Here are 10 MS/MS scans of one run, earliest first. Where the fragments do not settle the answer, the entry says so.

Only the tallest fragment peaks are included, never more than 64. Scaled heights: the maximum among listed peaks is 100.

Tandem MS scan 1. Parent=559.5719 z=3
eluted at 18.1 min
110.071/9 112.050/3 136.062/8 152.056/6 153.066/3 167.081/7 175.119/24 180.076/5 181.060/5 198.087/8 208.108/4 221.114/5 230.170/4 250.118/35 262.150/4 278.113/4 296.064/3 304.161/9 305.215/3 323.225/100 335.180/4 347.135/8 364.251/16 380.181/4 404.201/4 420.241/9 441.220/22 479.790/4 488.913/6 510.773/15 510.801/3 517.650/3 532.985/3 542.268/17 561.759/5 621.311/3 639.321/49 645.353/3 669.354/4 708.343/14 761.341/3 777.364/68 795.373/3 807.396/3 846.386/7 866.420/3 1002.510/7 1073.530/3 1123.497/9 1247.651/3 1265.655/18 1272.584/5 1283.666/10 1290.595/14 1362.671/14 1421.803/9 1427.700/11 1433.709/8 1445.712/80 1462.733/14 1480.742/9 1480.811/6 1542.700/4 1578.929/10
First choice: (+304.21)-QS(+79.97)PSSS(+79.97)PTHER [probable, 90%]
Peak identities: 110.071 -> imm H, 175.119 -> y1, 221.114 -> y3++, 304.161 -> y2, 305.215 -> whole tag, 441.220 -> y3, 542.268 -> y4, 621.311 -> y5-H2O, 639.321 -> y5, 708.343 -> y6-H3PO4, 795.373 -> y7-H3PO4

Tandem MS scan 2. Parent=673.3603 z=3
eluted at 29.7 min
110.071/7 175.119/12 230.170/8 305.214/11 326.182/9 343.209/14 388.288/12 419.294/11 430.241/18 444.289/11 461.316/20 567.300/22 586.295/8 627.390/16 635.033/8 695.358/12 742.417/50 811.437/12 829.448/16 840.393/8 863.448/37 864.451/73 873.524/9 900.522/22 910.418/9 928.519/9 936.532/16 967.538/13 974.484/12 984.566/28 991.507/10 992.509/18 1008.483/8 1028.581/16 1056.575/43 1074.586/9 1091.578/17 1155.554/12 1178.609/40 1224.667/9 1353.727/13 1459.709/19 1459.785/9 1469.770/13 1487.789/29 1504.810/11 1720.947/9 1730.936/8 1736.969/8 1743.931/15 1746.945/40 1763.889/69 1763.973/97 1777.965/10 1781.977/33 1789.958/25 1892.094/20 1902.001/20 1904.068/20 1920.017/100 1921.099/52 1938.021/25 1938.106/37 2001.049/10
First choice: (+304.21)-RPSNRS(+79.97)PTSAEK(+304.21) [probable, 85%]
Peak identities: 305.214 -> whole tag, 461.316 -> b1, 627.390 -> b3-H2O, 742.417 -> b4-NH3, 936.532 -> y6, 984.566 -> b6-H3PO4, 1459.785 -> y11-H3PO4, 1469.770 -> b11-H3PO4

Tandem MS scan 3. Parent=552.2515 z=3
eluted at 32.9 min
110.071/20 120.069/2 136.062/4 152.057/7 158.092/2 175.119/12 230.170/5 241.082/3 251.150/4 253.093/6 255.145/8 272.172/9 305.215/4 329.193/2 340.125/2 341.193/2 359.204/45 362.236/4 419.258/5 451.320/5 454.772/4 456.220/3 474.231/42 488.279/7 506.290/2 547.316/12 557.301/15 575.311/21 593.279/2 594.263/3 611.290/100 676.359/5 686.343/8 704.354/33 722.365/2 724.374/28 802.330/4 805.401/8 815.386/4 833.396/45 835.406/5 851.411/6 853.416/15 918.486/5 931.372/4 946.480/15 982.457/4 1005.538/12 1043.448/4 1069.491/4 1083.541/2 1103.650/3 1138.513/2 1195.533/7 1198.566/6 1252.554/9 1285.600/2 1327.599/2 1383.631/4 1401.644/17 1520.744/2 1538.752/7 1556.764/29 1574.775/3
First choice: (+304.21)-GGS(+79.97)SEELHDSPR [possible, 50%] / (+304.21)-GGSS(+79.97)EELHDSPR [possible, 45%]
Peak identities, taking the likeliest candidate: 110.071 -> imm H, 158.092 -> y1-NH3, 175.119 -> y1, 251.150 -> int(LH), 253.093 -> int(HD), 255.145 -> y2-NH3, 272.172 -> y2, 305.215 -> whole tag, 340.125 -> int(HDS), 341.193 -> y3-H2O, 359.204 -> y3, 362.236 -> b1, 419.258 -> b2, 456.220 -> y4-H2O, 474.231 -> y4, 488.279 -> b3-H3PO4, 575.311 -> b4-H3PO4, 593.279 -> y5-H2O, 594.263 -> y5-NH3, 611.290 -> y5, 704.354 -> b5-H3PO4, 724.374 -> y6, 802.330 -> b5, 833.396 -> b6-H3PO4, 835.406 -> y7-H2O, 853.416 -> y7, 931.372 -> b6, 946.480 -> b7-H3PO4, 982.457 -> y8, 1069.491 -> y9, 1083.541 -> b8-H3PO4, 1138.513 -> y10-H3PO4, 1195.533 -> y11-H3PO4, 1198.566 -> b9-H3PO4, 1285.600 -> b10-H3PO4

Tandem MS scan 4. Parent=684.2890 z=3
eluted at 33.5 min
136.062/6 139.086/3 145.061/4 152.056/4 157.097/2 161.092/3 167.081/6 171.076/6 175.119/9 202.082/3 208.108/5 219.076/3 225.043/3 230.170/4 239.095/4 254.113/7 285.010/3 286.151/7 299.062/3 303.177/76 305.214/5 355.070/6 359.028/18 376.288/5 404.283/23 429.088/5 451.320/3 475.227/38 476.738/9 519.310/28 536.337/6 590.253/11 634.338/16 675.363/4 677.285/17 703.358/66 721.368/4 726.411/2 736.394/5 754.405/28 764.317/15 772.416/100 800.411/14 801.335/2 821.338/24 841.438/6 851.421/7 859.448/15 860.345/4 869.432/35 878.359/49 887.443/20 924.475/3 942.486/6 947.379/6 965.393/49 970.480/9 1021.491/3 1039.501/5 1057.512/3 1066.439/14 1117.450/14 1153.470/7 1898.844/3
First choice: (+304.21)-VDDS(+79.97)PSTSGGSSDGDQR [confident, 99%]
Peak identities: 145.061 -> int(SG), 175.119 -> y1, 202.082 -> int(SGG), 286.151 -> y2-NH3, 303.177 -> y2, 305.214 -> whole tag, 376.288 -> a1, 404.283 -> b1, 475.227 -> y4, 519.310 -> b2, 590.253 -> y5, 634.338 -> b3, 677.285 -> y6, 703.358 -> b4-H3PO4, 764.317 -> y7, 800.411 -> b5-H3PO4, 801.335 -> b4, 821.338 -> y8, 860.345 -> y9-H2O, 878.359 -> y9, 887.443 -> b6-H3PO4, 947.379 -> y10-H2O, 965.393 -> y10, 1066.439 -> y11, 1153.470 -> y12

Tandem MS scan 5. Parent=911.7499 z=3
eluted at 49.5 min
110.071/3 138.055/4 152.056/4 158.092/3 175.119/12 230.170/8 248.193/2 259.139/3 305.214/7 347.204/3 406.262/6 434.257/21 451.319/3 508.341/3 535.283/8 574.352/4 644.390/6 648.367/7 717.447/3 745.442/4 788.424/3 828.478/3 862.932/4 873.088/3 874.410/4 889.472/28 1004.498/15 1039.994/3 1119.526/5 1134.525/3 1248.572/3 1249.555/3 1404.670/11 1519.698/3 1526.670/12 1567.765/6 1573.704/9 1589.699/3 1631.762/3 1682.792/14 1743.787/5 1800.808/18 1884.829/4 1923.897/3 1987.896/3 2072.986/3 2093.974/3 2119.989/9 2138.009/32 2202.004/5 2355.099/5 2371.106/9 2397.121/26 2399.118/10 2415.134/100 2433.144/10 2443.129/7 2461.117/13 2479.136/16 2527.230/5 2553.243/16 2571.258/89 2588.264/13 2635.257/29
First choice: (+304.21)-EPLTM(+15.99)HSDREDDTAS(+79.97)ISTATR [probable, 90%] / (+304.21)-EPLTM(+15.99)HSDREDDT(+79.97)ASISTATR [unlikely, 10%]
Peak identities, taking the likeliest candidate: 110.071 -> imm H, 158.092 -> y1-NH3, 175.119 -> y1, 259.139 -> y2-NH3, 305.214 -> whole tag, 347.204 -> y3, 406.262 -> a1, 434.257 -> b1, 535.283 -> y5, 644.390 -> b3, 648.367 -> y6, 717.447 -> a4, 745.442 -> b4, 788.424 -> y8-H3PO4, 828.478 -> b5-CH4SO, 889.472 -> y9-H3PO4, 1004.498 -> y10-H3PO4, 1119.526 -> y11-H3PO4, 1248.572 -> y12-H3PO4, 1404.670 -> y13-H3PO4, 1519.698 -> y14-H3PO4, 1567.765 -> b11-CH4SO, 1631.762 -> b11, 1682.792 -> b12-CH4SO, 1743.787 -> y16-H3PO4, 1987.896 -> b15-H3PO4, 2202.004 -> y20-H3PO4

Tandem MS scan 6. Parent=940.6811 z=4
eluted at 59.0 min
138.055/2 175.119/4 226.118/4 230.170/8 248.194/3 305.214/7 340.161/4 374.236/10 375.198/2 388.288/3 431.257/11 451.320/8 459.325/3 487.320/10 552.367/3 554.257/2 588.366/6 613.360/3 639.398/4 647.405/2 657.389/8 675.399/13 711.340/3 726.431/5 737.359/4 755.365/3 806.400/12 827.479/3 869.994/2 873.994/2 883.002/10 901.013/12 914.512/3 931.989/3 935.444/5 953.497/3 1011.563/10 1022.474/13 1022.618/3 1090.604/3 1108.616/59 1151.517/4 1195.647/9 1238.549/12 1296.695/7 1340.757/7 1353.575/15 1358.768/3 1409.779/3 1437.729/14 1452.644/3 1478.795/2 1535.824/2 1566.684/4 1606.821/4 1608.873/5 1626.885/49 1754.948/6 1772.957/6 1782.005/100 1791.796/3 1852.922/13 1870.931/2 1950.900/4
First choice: (+304.21)-GS(+79.97)PSHSK(+304.21)S(+79.97)PAYTPQNVDSESESGSSIAER [possible, 45%] / (+304.21)-GS(+79.97)PSHS(+79.97)K(+304.21)SPAYTPQNVDSESESGSSIAER [unlikely, 10%] / (+304.21)-GS(+79.97)PSHSK(+304.21)SPAYT(+79.97)PQNVDSESESGSSIAER [unlikely, 10%] / (+304.21)-GS(+79.97)PS(+79.97)HSK(+304.21)SPAYTPQNVDSESESGSSIAER [unlikely, 5%]
Peak identities, taking the likeliest candidate: 175.119 -> y1, 305.214 -> whole tag, 375.198 -> y3, 431.257 -> b2-H3PO4, 806.400 -> y8, 935.444 -> y9, 1022.474 -> y10, 1151.517 -> y11, 1238.549 -> y12, 1353.575 -> y13, 1452.644 -> y14, 1566.684 -> y15, 1606.821 -> b10-H3PO4, 1791.796 -> y17, 1870.931 -> b12-H3PO4, 1950.900 -> b12-H2O

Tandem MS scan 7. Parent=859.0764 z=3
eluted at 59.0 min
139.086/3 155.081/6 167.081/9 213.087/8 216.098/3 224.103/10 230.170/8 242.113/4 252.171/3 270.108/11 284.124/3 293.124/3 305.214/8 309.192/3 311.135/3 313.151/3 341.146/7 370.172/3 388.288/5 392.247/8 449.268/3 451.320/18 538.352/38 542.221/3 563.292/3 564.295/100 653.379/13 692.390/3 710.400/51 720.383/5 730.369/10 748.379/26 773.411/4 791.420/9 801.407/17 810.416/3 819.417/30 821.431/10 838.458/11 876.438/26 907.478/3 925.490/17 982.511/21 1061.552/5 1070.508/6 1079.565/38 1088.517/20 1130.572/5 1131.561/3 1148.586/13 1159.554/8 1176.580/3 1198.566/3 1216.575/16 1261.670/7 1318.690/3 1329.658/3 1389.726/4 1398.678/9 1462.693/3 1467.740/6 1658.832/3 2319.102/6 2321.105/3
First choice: (+304.21)-SGDPSAGPDAGLS(+79.97)PGSQGDSK(+304.21) [confident, 99%]
Peak identities: 155.081 -> int(GP), 213.087 -> int(DP), 216.098 -> int(SQ), 224.103 -> int(PGS-H2O), 242.113 -> int(PGS), 270.108 -> int(GDP), 284.124 -> int(PDA), 305.214 -> whole tag, 313.151 -> int(PSAG), 341.146 -> int(AGPD), 370.172 -> int(PGSQ), 392.247 -> b1, 449.268 -> b2, 451.320 -> y1, 538.352 -> y2, 542.221 -> int(PGSQGD), 564.295 -> b3, 653.379 -> y3, 692.390 -> y4-H2O, 710.400 -> y4, 720.383 -> a5, 730.369 -> b5-H2O, 748.379 -> b5, 791.420 -> a6, 801.407 -> b6-H2O, 819.417 -> b6, 821.431 -> y5-NH3, 838.458 -> y5, 876.438 -> b7, 907.478 -> y6-H2O, 925.490 -> y6, 982.511 -> y7, 1061.552 -> y8-H2O, 1070.508 -> b9-H2O, 1079.565 -> y8, 1088.517 -> b9, 1131.561 -> a10, 1148.586 -> y9-H3PO4, 1159.554 -> b10, 1198.566 -> b11-H2O, 1216.575 -> b11, 1261.670 -> y10-H3PO4, 1318.690 -> y11-H3PO4, 1329.658 -> b12, 1389.726 -> y12-H3PO4, 1398.678 -> b13-H3PO4, 1658.832 -> y15-H3PO4

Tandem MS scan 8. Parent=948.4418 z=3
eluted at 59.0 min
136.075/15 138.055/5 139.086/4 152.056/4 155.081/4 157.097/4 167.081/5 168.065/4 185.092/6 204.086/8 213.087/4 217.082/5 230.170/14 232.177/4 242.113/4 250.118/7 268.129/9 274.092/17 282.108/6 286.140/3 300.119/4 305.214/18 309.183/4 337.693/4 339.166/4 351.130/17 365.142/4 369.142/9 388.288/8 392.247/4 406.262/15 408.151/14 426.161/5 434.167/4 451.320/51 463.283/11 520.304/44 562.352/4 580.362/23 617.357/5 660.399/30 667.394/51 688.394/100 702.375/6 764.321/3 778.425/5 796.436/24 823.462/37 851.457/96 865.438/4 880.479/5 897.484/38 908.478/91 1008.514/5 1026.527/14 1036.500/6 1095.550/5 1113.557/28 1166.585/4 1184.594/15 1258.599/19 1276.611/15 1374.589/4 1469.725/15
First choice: (+304.21)-TGGPAYGPS(+79.97)SDPSTASETESEK(+304.21) [likely, 65%] / (+304.21)-TGGPAYGPSS(+79.97)DPSTASETESEK(+304.21) [unlikely, 35%]
Peak identities, taking the likeliest candidate: 136.075 -> imm Y, 155.081 -> int(GP), 157.097 -> int(PS-CO), 167.081 -> int(PS-H2O), 185.092 -> int(PS), 213.087 -> int(DP), 217.082 -> int(SE), 268.129 -> int(PST-H2O), 282.108 -> int(SDP-H2O), 286.140 -> int(PST), 300.119 -> int(SDP), 305.214 -> whole tag, 406.262 -> b1, 451.320 -> y1, 463.283 -> b2, 520.304 -> b3, 562.352 -> y2-H2O, 580.362 -> y2, 617.357 -> b4, 660.399 -> a5, 667.394 -> y3, 688.394 -> b5, 778.425 -> y4-H2O, 796.436 -> y4, 823.462 -> a6, 851.457 -> b6, 880.479 -> a7, 897.484 -> y5, 908.478 -> b7, 1008.514 -> y6-H2O, 1026.527 -> y6, 1095.550 -> y7-H2O, 1113.557 -> y7, 1166.585 -> y8-H2O, 1184.594 -> y8, 1276.611 -> b11-H3PO4, 1374.589 -> b11, 1469.725 -> y11

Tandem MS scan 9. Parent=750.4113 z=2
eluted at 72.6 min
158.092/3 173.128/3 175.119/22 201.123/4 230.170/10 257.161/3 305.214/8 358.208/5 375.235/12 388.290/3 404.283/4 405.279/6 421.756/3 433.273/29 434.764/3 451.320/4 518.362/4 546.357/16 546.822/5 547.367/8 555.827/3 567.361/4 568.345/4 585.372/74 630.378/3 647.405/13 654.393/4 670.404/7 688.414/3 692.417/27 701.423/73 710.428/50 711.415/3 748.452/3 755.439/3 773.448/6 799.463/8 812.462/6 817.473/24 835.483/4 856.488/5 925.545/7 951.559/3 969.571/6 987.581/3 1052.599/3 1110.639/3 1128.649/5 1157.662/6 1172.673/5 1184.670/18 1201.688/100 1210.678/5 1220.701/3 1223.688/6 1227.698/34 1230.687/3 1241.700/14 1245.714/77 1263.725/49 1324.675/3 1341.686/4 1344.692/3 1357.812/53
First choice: (+304.21)-QITTS(+79.97)PITVR [confident, 99%]
Peak identities: 158.092 -> y1-NH3, 175.119 -> y1, 257.161 -> y2-NH3, 305.214 -> whole tag, 358.208 -> y3-NH3, 375.235 -> y3, 405.279 -> a1, 433.273 -> b1, 518.362 -> a2, 546.357 -> b2, 567.361 -> y5-H2O, 568.345 -> y5-NH3, 585.372 -> y5, 630.378 -> b3-NH3, 647.405 -> b3, 654.393 -> y6-H3PO4, 701.423 -> p-H3PO4++, 748.452 -> b4, 755.439 -> y7-H3PO4, 817.473 -> b5-H3PO4, 856.488 -> y8-H3PO4, 969.571 -> y9-H3PO4, 1128.649 -> b8-H3PO4

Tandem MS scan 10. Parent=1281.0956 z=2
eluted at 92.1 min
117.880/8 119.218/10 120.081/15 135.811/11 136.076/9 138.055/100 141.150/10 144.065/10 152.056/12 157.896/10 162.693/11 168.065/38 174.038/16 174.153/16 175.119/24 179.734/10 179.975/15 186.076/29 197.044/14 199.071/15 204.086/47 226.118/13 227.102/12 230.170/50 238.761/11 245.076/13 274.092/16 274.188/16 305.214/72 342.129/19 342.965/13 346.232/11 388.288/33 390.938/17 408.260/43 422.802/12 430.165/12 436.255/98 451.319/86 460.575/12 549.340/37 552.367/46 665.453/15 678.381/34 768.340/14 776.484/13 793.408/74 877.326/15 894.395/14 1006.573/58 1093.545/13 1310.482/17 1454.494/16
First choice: (+304.21)-MLEDS(+79.97)ESSYEPDELTK(+304.21) [possible, 50%] / (+304.21)-MLEDSES(+79.97)SYEPDELTK(+304.21) [unlikely, 30%] / (+304.21)-MLEDSESS(+79.97)YEPDELTK(+304.21) [unlikely, 15%]
Peak identities, taking the likeliest candidate: 136.076 -> imm Y, 305.214 -> whole tag, 342.129 -> int(EPD), 408.260 -> a1, 436.255 -> b1, 451.319 -> y1, 549.340 -> b2, 552.367 -> y2, 665.453 -> y3, 678.381 -> b3, 776.484 -> y4-H2O, 793.408 -> b4, 1006.573 -> y6

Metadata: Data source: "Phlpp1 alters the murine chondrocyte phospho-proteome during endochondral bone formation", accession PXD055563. Biological source: Mus musculus. Sample conditions: material: chondrocytes; extract: phosphopeptide enriched (Fe-NTA); fraction: 10. Digest: trypsin. These spectra were measured on Orbitrap Fusion Lumos.